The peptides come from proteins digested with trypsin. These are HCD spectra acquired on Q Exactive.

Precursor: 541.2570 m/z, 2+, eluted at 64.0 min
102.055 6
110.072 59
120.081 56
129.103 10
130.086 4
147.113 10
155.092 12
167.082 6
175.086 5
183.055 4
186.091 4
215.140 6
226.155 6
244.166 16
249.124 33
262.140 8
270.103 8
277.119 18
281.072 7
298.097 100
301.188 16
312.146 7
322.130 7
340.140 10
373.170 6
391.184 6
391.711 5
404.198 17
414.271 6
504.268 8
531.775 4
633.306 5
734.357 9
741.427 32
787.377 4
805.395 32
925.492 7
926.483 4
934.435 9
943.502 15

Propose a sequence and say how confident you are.
FEATEIEDK - 0.99

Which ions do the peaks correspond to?
- 147.113: y1+
- 262.140: y2+
- 391.184: y3+
- 504.268: y4+
- 633.306: y5+
- 734.357: y6+
- 805.395: y7+
- 934.435: y8+
- 277.119: b2+
- 129.103: y1-H2O+
- 130.086: y1-NH3+
- 373.170: y3-H2O+
- 787.377: y7-H2O+
- 249.124: a2+
- 102.055: imm(E)
- 120.081: imm(F)

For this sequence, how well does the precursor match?
Referenced to the computed m/z of 541.2560, the error is +1.8 ppm.

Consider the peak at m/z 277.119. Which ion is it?
m/z 277.119 is due to b2+, that is, the first 2 residues (FE), charge 1+.

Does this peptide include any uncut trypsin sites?
The peptide contains none.